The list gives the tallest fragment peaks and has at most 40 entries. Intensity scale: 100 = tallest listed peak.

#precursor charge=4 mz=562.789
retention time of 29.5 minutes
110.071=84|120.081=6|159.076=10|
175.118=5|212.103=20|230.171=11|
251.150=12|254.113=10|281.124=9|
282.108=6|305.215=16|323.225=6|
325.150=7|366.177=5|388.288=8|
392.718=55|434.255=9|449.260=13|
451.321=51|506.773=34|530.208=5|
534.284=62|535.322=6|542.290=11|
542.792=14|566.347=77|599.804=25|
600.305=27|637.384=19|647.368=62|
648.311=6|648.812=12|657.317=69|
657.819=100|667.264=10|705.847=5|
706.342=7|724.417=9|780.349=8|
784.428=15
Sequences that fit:
1. (+304.21)-NDIHLDADDPNSADK(+304.21) (secure, 99%)
PTMs: a TMTpro tag on the N-terminus and a TMTpro tag on K15; Protein's organism: Homo sapiens; Neutral mass: 2247.127 Da; Residues the ladder does not order: N1-D2
Annotation:
imm H 110.071
internal-SA 159.076
internal-PN 212.103
internal-IH 251.150
whole tag 305.215
internal-DIH 366.177
b4++ 392.718
b5++ 449.260
y1 451.321
b6++ 506.773
b2 534.284
b7++ 542.290
b7++ M+1 542.792
y2 566.347
b8++ 599.804
b8++ M+1 600.305
y3 637.384
b3 647.368
b9-H2O++ 648.311
b9++ 657.317
b9++ M+1 657.819
b10++ 705.847
b10++ M+1 706.342
y4 724.417
b4 784.428

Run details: Sample from Homo sapiens. Sample details: material: cells. Digestion was done with trypsin. Fragmentation method: HCD.